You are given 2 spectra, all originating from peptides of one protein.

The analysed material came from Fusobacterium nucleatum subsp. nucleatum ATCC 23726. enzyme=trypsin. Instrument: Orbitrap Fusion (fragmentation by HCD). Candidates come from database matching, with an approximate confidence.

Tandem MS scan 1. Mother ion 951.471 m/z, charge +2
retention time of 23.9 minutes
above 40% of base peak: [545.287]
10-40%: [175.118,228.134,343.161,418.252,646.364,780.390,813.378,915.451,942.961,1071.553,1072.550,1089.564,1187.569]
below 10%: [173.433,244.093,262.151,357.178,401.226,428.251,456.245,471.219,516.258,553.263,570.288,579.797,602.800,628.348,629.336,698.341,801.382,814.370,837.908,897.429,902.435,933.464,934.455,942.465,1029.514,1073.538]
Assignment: VQDLNQN[Deamidated]GLTGDIDSRR, confident, 99%
Explained peaks:
mz,ion
175.118,y1
228.134,b2
244.093,internal-QD
343.161,b3
357.178,internal-QDL
401.226,y3-17
418.252,y3
428.251,a4
456.245,b4
471.219,internal-QDLN
516.258,y4-17
545.287,y10^2
553.263,b5-17
570.288,b5
602.800,y11^2
628.348,y5-18
629.336,y5-17
646.364,y5
698.341,b6
780.390,y14^2
801.382,y7-17
813.378,b7
837.908,y15^2
902.435,y8-17
942.465,parent-18^2
942.961,parent-17^2
1071.553,y10-18
1072.550,y10-18 isotope
1089.564,y10
1187.569,y11-17

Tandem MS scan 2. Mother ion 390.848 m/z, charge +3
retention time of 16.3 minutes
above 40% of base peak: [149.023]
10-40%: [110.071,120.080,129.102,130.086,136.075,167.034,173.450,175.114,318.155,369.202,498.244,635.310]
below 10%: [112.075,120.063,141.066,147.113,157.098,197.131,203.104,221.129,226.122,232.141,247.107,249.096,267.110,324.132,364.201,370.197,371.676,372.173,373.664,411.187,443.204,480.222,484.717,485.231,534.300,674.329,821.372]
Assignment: TTFGEHEHGR, confident, 99%
Explained peaks:
mz,ion
110.071,immonium H
120.080,immonium F
203.104,b2
232.141,y2
318.155,y5^2
324.132,internal-GEH
369.202,y3
411.187,y7^2
484.717,y8^2
498.244,y4
635.310,y5
821.372,y7

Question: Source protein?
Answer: Outer membrane protein transport protein, Ompp1/FadL/TodX family (HMPREF0397_0080, D5RA45).

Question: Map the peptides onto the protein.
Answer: VQDLNQNGLTGDIDSRR (244-260), TTFGEHEHGR (367-376).

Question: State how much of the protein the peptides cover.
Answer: 27 of 483 amino acid residues (6%).